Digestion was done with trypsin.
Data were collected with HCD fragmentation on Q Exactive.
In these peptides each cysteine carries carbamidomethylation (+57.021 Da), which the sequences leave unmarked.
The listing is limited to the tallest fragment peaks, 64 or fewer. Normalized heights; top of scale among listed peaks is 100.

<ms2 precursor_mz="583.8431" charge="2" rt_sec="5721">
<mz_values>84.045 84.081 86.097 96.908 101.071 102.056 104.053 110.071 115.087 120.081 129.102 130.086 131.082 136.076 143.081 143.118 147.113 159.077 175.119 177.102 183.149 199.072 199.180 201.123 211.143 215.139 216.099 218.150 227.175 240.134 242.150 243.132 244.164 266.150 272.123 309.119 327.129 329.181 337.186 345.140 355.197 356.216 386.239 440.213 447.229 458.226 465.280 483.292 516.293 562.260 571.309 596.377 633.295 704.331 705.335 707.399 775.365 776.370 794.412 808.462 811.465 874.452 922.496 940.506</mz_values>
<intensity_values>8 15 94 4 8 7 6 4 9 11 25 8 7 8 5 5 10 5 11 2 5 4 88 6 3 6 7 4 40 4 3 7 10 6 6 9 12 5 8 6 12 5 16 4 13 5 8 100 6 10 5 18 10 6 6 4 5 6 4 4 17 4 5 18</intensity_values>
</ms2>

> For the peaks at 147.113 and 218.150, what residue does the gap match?
Here the gap is 71.037, a match for alanine (A) with its residue mass of 71.037.

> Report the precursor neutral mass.
The expression (m/z − 1.00728) × 2 evaluates to 1165.672 Da.

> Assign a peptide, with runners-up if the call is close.
LLESQLPPAAK
How sure: 0.99

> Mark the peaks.
Imm-E-H2O (84.045), Imm-K-NH3 (84.081), Imm-L/I (86.097), Imm-Q (101.071), Imm-E (102.056), int. AA-CO (115.087), y1-H2O (129.102), y1-NH3 (130.086), int. AA (143.081), y1 (147.113), int. LP-CO (183.149), a2 (199.180), y2-NH3 (201.123), int. LP (211.143), int. LE-CO (215.139), int. SQ (216.099), y2 (218.150), b2 (227.175), int. PAA (240.134), y5^2 (242.150), int. LE (243.132), int. PPA (266.150), int. ESQ-H2O (327.129), int. SQL (329.181), int. PPAA (337.186), int. ESQ (345.140), b3 (356.216), y4 (386.239), int. LESQ (458.226), y5 (483.292), b5 (571.309), y6 (596.377), y7-NH3 (707.399), y8 (811.465), y9-H2O (922.496), y9 (940.506)
Another precursor seems to contribute: MKTPLTEAVAAADSQGR [z=3] - y1 (175.119), y4 (447.229), y5 (562.260), y6 (633.295), y7 (704.331), y8 (775.365)